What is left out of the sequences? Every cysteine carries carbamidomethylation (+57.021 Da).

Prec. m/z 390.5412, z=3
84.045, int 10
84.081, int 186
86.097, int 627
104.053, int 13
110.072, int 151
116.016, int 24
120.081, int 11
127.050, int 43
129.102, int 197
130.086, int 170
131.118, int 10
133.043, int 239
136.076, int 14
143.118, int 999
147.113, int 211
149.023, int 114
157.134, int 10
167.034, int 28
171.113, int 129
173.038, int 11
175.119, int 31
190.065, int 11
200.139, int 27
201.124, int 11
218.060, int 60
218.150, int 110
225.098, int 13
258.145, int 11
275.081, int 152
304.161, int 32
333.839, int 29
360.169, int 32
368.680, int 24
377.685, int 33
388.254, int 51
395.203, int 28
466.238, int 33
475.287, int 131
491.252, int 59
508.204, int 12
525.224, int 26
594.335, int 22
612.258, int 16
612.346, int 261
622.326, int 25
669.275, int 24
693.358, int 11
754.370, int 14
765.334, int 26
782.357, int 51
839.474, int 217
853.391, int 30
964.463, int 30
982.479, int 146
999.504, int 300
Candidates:
1. GLCGGIHSGLAK - firm
Modifications: only the fixed ones | Chemical formula: C49H84N16O15S | Precursor mass error: -0.4 ppm | Explained intensity: 87% | Bond coverage: 7 of 11 | Protein match: ATP synthase subunit gamma (NEMVEDRAFT_v1g239595, A7RNI6) | Residues: 99-110 | Protein's organism: Nematostella vectensis
Assignments: 147.113: y1 +K, 218.150: y2 +A, 388.254: y4 +GL, 475.287: y5 +S, 612.346: y6 +H, 839.474: y9 +GGI, 999.504: y10 +C, 333.839: y10^3, 171.113: b2 +GL, 782.357: b8, 129.102: y1-H2O, 130.086: y1-NH3, 200.139: y2-H2O, 201.124: y2-NH3, 594.335: y6-H2O, 982.479: y10-NH3, 491.252: y10-H2O^2, 143.118: a2, 754.370: a8, 190.065: internal-CG-CO, 218.060: internal-CG, 225.098: internal-HS, 258.145: internal-SGL, 275.081: internal-CGG, 395.203: internal-GIHS, 84.081: K-NH3 immonium, 86.097: L/I immonium, 110.072: H immonium, 133.043: C(cam) immonium

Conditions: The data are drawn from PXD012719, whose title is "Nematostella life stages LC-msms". Sample: Nematostella vectensis. Proteins were digested with trypsin. Note that the instrument was Q Exactive. Where isotope peaks gave a fragment's charge, it was converted to its singly charged m/z.